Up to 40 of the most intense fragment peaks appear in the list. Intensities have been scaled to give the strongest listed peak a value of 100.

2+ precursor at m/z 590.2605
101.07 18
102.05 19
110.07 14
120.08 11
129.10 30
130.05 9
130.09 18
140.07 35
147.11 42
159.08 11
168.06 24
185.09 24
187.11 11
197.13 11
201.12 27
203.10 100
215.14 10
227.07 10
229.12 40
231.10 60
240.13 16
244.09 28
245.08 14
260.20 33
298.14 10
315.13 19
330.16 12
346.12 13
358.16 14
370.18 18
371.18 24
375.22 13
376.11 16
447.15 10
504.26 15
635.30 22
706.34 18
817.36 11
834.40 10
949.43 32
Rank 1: TEDQAMEDIK (0.99)
Molecular formula: C47H78N12O21S; Calculated mass: 1178.5125 Da; Mass error: -5.1 ppm; Intensity explained: 73%; Bond coverage: 8 of 9; Protein match: Alpha-S1-casein (CSN1S1, P02662); Residues: 64-73; Peptide ends: one end was not made by the enzyme; Order not shown by the fragments: T1-E2
Assigned peaks: imm Q = 101.07, imm E = 102.05, y1-H2O = 129.10, y1-NH3 = 130.09, y1 = 147.11, int(DI-CO) = 201.12, a2 = 203.10, int(ED-H2O) = 227.07, int(DI) = 229.12, b2 = 231.10, int(DQ) = 244.09, int(ED) = 245.08, y2 = 260.20, int(DQA) = 315.13, b3 = 346.12, int(EDI) = 358.16, y3 = 375.22, int(MED) = 376.11, int(AMED) = 447.15, y4 = 504.26, y5 = 635.30, y6 = 706.34, y7-NH3 = 817.36, y7 = 834.40, y8 = 949.43

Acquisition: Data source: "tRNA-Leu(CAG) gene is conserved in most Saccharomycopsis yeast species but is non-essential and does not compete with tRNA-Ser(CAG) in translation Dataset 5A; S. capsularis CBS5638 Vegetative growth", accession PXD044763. Source species: Saccharomycopsis capsularis. Sample conditions: strain: CBS5638; material: cells; time: 3 days (vegetative growth); medium: YPD agar. Enzymatic digestion was performed using trypsin. Tandem mass spectra were obtained on Q Exactive by means of HCD fragmentation.